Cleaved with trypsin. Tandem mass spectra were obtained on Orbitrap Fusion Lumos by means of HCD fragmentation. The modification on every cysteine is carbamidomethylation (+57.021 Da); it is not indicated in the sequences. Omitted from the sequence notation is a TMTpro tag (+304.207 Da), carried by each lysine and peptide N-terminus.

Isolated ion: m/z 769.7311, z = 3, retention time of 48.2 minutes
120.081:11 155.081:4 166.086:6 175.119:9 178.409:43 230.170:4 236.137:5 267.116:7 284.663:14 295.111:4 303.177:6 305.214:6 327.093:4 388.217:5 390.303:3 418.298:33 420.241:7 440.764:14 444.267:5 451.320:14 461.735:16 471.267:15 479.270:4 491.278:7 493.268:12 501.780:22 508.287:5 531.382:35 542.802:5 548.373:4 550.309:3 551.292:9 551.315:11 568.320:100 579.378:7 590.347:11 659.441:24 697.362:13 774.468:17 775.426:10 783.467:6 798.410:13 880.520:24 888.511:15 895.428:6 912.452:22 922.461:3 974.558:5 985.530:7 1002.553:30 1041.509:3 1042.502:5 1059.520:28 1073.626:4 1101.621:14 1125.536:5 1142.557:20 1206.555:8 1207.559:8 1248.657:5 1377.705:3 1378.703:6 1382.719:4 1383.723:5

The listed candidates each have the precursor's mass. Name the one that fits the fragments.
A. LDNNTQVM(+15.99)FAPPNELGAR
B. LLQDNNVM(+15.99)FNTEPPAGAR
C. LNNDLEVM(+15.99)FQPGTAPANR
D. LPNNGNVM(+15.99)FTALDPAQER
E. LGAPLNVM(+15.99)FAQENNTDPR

Candidate B, LLQDNNVM(+15.99)FNTEPPAGAR. The number of matched b and y ions is 3 for A, 19 for B, 2 for C, 2 for D and 2 for E.

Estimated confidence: very strong, 99%
Ions assigned: [(175.119, "y1"), (303.177, "y3"), (471.267, "y5"), (236.137, "y5 2+"), (568.320, "y6"), (284.663, "y6 2+"), (697.362, "y7"), (798.410, "y8"), (912.452, "y9"), (1059.520, "y10"), (1206.555, "y11"), (418.298, "b1"), (531.382, "b2"), (659.441, "b3"), (774.468, "b4"), (888.511, "b5"), (1002.553, "b6"), (1101.621, "b7"), (1248.657, "b8"), (551.292, "y6-NH3"), (895.428, "y9-NH3"), (1041.509, "y10-H2O"), (1042.502, "y10-NH3"), (1142.557, "y11-CH4SO"), (985.530, "b6-NH3"), (1377.705, "b9-H2O"), (1378.703, "b9-NH3"), (390.303, "a1"), (974.558, "a6"), (1073.626, "a7"), (267.116, "internal-M(+15.99)F-CO"), (295.111, "internal-M(+15.99)F"), (120.081, "imm F"), (305.214, "whole tag"), (1207.559, "y11 isotope")]